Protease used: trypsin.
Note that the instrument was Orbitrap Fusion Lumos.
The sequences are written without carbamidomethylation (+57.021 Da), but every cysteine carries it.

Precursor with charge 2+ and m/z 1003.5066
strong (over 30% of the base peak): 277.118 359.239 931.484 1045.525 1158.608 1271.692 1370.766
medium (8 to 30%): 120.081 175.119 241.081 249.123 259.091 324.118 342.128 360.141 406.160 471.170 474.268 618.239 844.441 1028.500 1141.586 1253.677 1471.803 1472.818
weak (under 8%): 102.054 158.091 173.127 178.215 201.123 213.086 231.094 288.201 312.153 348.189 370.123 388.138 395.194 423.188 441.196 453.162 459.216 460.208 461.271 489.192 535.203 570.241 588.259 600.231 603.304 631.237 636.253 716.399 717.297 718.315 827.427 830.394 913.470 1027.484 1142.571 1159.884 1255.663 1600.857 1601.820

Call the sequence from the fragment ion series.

Precursor neutral mass is 2004.999 Da (m/z 1003.5066, charge state 2+).

y ions read from the C-terminal end; the starting point is water plus a proton (19.018):
y1 175.119: +156.101 = R
y2 288.201: +113.082 = L/I
y3 359.239: +71.038 = A
y4 474.268: +115.029 = D
y5 603.304: +129.036 = E
y6 716.399: +113.095 = L/I
y7 844.441: +128.042 = Q
y8 931.484: +87.043 = S
y9 1045.525: +114.041 = N
y10 1158.608: +113.083 = L/I
y11 1271.692: +113.084 = L/I
y12 1370.766: +99.074 = V
y13 1471.803: +101.037 = T
y14 1600.857: +129.054 = E
Last y -> MH+ (whole peptide): 405.15 = a gap, left open

The b ions, taken from the N-terminus, build up from a proton (1.007):
b2 277.118: +276.111 = a gap that may be E + F (this step gives no order)
b3 406.160: +129.042 = E
b4 535.203: +129.043 = E
b5 636.253: +101.050 = T

The steps fix (276.111 Da)EETVLLNSQLEDALR, where a mass stands for residues that they leave open. Read L as L or I.

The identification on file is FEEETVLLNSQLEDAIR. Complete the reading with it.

276.111: FE, 276.111 by calculation
The peptide's calculated mass is 2005.000 Da.

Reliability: high
Matched peaks: 102.054 imm E | 120.081 imm F | 158.091 y1-NH3 | 173.127 internal TV-CO | 175.119 y1 | 201.123 internal TV | 241.081 internal EE-H2O | 249.123 a2 | 259.091 internal EE | 277.118 b2 | 288.201 y2 | 342.128 internal EET-H2O | 359.239 y3 | 360.141 internal EET | 406.160 b3 | 474.268 y4 | 535.203 b4 | 603.304 y5 | 618.239 b5-H2O | 636.253 b5 | 716.399 y6 | 717.297 b6-H2O | 827.427 y7-NH3 | 830.394 b7-H2O | 844.441 y7 | 913.470 y8-H2O | 931.484 y8 | 1028.500 y9-NH3 | 1045.525 y9 | 1141.586 y10-NH3 | 1158.608 y10 | 1253.677 y11-H2O | 1271.692 y11 | 1370.766 y12 | 1471.803 y13 | 1472.818 y13 13C | 1600.857 y14